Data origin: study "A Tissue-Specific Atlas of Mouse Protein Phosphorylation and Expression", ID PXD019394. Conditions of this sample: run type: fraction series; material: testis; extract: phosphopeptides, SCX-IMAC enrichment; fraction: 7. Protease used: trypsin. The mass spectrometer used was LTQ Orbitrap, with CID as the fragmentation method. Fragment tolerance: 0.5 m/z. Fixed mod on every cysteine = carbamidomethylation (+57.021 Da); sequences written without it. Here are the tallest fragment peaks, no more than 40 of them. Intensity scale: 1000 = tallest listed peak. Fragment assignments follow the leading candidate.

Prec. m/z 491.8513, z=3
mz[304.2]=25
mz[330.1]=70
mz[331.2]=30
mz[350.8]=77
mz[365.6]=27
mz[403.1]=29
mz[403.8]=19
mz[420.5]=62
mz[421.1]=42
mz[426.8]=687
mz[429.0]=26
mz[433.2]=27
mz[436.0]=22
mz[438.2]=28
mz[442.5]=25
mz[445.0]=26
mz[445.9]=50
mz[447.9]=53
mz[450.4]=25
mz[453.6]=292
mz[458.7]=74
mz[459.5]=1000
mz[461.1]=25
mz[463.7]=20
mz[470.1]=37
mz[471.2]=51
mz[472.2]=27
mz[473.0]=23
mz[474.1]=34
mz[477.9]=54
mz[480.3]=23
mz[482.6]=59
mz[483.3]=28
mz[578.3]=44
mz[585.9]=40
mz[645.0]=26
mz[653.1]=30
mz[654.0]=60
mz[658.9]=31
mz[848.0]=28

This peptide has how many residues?
The peptide is 12 residues long.

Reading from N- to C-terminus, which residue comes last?
Arginine, R.

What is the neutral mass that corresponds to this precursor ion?
It comes to 1472.532 Da, via (m/z − 1.00728) × 3.

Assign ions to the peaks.
433.2	y_3 +EER
450.4	b_5
578.3	b_6 +Q
585.9	b_10^2
459.5	prec-H3PO4^3

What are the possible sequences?
ALHGAQT[Phospho]S[Phospho]DEER, firm

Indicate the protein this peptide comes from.
SRA stem-loop-interacting RNA-binding protein, mitochondrial (Slirp, Q9D8T7), residues 98 to 109.

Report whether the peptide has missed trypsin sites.
The peptide contains none.

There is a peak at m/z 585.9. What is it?
At m/z 585.9: b_10^2, corresponding to the first 10 residues (ALHGAQTSDE), charge 2+.